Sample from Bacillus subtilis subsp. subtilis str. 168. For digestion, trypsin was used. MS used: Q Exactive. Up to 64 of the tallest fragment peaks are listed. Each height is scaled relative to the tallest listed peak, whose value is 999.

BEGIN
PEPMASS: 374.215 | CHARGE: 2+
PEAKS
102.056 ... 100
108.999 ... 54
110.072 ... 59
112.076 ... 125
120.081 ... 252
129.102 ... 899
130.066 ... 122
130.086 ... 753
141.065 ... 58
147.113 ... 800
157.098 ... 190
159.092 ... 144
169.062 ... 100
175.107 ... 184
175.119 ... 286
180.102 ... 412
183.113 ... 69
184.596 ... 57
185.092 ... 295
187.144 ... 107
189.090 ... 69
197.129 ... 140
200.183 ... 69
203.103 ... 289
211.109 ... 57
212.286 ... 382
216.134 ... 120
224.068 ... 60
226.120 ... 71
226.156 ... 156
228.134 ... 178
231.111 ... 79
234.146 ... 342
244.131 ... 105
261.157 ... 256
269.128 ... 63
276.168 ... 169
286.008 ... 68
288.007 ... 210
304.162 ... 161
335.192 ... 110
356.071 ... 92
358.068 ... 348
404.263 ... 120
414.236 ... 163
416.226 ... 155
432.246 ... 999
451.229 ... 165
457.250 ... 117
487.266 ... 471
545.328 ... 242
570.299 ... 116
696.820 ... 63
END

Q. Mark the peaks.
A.
129.102  y1-H2O
130.086  y1-NH3
147.113  y1
175.107  a2
185.092  b2-H2O
203.103  b2
216.134  y2-H2O
234.146  y2
335.192  y3
414.236  y4-H2O
432.246  y4
545.328  y5

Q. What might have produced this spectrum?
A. TTIPTSK
Est. probability: 0.99

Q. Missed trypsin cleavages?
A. None present.